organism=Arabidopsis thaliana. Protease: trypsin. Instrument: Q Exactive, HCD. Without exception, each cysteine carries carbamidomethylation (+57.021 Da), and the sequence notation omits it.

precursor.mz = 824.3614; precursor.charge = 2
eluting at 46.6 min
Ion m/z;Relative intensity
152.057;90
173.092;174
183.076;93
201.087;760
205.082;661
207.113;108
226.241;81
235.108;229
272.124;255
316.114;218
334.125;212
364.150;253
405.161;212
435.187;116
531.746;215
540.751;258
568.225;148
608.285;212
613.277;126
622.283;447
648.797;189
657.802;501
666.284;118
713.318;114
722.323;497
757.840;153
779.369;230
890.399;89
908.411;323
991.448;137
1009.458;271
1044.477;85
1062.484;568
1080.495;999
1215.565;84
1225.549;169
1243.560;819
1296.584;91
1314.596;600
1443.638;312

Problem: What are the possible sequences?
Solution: EAEQAHLETAYAEAD, probability 99%

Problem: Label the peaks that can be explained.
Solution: a2 173.092, b2-H2O 183.076, b2 201.087, y2 205.082, int. AY-CO 207.113, int. AY 235.108, int. AEA 272.124, y3-H2O 316.114, y3 334.125, int. YAE 364.150, y4 405.161, int. AYAE 435.187, b10-H2O 2+ 531.746, b10 2+ 540.751, y5 568.225, b11-H2O 2+ 613.277, b11 2+ 622.283, b12-H2O 2+ 648.797, b12 2+ 657.802, b6 666.284, b13-H2O 2+ 713.318, b13 2+ 722.323, b14 2+ 757.840, b7 779.369, b8-H2O 890.399, b8 908.411, b9-H2O 991.448, b9 1009.458, b10-H2O 1062.484, b10 1080.495, a11 1215.565, b11-H2O 1225.549, b11 1243.560, b12-H2O 1296.584, b12 1314.596, b13 1443.638

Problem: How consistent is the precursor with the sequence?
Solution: The calculated m/z is 824.3603, so the error is +1.4 ppm.

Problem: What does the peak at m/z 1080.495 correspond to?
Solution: Identity of m/z 1080.495: b10 - the first 10 residues (EAEQAHLETA), charge 1+.